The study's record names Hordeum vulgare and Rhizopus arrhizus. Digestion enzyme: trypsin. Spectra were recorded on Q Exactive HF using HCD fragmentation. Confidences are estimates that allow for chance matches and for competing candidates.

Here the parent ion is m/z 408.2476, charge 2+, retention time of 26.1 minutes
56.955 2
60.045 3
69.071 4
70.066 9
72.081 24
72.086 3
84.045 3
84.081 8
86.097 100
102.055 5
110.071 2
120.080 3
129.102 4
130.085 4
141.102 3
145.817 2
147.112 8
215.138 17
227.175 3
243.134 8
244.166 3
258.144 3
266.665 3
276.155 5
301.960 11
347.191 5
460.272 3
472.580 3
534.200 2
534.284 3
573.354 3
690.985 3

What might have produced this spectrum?
LEILAEK
ID confidence: probable
Could also be: none

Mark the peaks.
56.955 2 ?
60.045 3 ?
69.071 4 ?
70.066 9 ?
72.081 24 ?
72.086 3 ?
84.045 3 E-H2O immonium
84.081 8 K-NH3 immonium
86.097 100 L/I immonium
102.055 5 E immonium
110.071 2 ?
120.080 3 ?
129.102 4 y1-H2O
130.085 4 y1-NH3
141.102 3 ?
145.817 2 ?
147.112 8 y1
215.138 17 a2
227.175 3 internal IL
243.134 8 b2
244.166 3 ?
258.144 3 y2-H2O
266.665 3 ?
276.155 5 y2
301.960 11 ?
347.191 5 y3
460.272 3 y4
472.580 3 ?
534.200 2 ?
534.284 3 ?
573.354 3 y5
690.985 3 ?

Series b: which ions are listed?
b2.

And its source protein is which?
protein-disulfide reductase (LOC123427791, A0A8I7B831, Hordeum vulgare), residues 321 to 327 (not unique: other genes encoding it, 3).